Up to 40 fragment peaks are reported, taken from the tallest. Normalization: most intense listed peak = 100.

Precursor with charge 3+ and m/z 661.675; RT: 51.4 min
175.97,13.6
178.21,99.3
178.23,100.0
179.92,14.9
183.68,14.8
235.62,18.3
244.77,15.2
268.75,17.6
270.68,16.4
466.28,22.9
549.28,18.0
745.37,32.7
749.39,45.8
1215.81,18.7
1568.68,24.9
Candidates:
- AATHIPAAGDSK(gg)SIITC(cam)R: low
Measured neutral mass: 1982.003 Da
Matched peaks: 549.28 -> y4; 745.37 -> y13++; 749.39 -> y6

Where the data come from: Sample organism: Homo sapiens. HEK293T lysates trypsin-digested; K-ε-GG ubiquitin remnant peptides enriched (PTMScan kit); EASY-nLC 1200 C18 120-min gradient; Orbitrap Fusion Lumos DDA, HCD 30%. Cleaved with trypsin. Measured on Orbitrap Fusion Lumos (HCD).